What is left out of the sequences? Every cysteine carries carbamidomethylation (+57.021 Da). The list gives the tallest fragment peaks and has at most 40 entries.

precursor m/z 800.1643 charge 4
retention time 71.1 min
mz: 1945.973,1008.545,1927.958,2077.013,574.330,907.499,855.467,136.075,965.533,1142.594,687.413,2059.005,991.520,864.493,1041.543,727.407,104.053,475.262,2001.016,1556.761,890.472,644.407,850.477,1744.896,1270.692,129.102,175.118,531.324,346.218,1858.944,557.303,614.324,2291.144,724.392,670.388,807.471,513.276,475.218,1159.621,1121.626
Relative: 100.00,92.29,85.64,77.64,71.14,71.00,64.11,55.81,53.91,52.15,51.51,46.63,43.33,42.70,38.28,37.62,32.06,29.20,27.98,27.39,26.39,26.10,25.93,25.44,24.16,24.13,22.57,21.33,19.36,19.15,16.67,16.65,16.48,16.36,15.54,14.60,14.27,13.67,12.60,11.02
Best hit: RNEITLQWTKPVYDGGSMITGYIVEK[+43.0058]R
Posterior probability: 0.90
Competing matches: none close
Chemical formula: C142H225N39O43S
Calculated monoisotopic mass: 3196.6339 Da
Precursor error: -1.8 ppm
Cleavages seen: 19 of 26
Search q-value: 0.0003
Neutral mass: 3196.628 Da
Residues whose order the peaks leave open: R1-I4, P11-D14
Fragment matches: 175.118 [y1]; 346.218 [y2]; 475.262 [y3]; 574.330 [y4]; 687.413 [y5]; 850.477 [y6]; 907.499 [y7]; 1008.545 [y8]; 1121.626 [y9]; 1927.958 [y17]; 513.276 [b4]; 614.324 [b5]; 727.407 [b6]; 855.467 [b7]; 1041.543 [b8]; 1142.594 [b9]; 1270.692 [b10]; 1744.896 [b14]; 1858.944 [b16]; 1945.973 [b17]; 2077.013 [b18]; 2291.144 [b20]; 557.303 [y4-NH3]; 670.388 [y5-NH3]; 890.472 [y7-NH3]; 991.520 [y8-NH3]; 2059.005 [b18-H2O]; 475.218 [PVYD internal]; 104.053 [imm. M]; 136.075 [imm. Y]

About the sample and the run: The sample material stems from Mus musculus. Muscle protein reduced (DTT), alkylated (IAA), trypsin-digested; acetyl-lysine peptides enriched with PTMScan immunoaffinity beads, C18 cleanup; one-hour gradient on Q Exactive HF, technical duplicates. The sample: genotype: PABPN1 knockdown (shRNA); extract: acetyl-lysine peptide enrichment. The peptides result from digestion with trypsin.